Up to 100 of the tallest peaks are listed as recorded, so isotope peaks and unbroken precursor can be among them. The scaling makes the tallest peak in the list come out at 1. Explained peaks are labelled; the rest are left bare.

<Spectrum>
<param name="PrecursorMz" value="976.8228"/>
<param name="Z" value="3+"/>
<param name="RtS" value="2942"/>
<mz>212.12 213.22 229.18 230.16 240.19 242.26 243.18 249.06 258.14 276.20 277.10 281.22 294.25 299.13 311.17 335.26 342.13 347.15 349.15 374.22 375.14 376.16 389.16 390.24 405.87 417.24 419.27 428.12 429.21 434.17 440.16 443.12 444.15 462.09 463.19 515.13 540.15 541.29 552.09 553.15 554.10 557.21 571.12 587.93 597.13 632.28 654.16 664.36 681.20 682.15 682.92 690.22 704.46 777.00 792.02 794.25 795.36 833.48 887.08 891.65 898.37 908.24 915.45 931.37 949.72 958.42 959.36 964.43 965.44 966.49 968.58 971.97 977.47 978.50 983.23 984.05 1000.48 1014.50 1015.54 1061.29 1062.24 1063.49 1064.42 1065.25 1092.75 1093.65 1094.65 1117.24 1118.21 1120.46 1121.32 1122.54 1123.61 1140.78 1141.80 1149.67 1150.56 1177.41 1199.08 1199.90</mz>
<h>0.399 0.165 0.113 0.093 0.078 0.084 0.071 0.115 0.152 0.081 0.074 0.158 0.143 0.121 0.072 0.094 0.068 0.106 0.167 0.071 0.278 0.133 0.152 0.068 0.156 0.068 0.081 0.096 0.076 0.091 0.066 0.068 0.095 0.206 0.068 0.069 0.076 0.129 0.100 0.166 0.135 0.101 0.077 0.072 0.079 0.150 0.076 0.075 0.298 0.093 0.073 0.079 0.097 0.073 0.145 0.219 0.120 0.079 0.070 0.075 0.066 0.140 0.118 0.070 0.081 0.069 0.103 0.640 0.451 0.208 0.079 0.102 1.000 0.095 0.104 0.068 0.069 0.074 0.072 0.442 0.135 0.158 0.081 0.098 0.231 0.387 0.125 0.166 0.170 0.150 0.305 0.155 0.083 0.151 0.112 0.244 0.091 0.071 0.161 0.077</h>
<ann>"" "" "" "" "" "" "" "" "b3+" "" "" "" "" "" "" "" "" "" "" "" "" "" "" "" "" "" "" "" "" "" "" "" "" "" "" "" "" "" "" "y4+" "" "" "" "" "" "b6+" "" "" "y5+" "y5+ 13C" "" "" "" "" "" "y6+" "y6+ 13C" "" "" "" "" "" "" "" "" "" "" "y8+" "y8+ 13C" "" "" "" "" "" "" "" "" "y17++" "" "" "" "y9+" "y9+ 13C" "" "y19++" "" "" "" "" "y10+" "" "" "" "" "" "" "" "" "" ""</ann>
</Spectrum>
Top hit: VASPNYIGVRDPQYM(ox)TGVGLIQFAC(cam)R
Chance of being right: 0.99
Also possible: none close
Modified residues: oxidation on M15 and carbamidomethylation on C25
Monoisotopic mass: 2927.4422 Da
Error: +1.5 ppm
Cleavages seen: 10 of 25
Organism: Bacillus subtilis
Observed mass: 2927.447 Da
Order taken from the database: V1-S3, P4-Y6, G8-V9, R10-T16, G19-L20, F23-R26

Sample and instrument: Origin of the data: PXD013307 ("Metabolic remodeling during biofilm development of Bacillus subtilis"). The sample under study is from Bacillus subtilis subsp. subtilis NCIB 3610 = ATCC 6051 = DSM 10. Sample conditions: strain: NCIB 3610; material: pellicle biofilm cells; time: 28 h. The protein sample was treated with trypsin for digestion. Ion dissociation was performed by HCD. Fragment masses are of low resolution, good to about 0.5 m/z.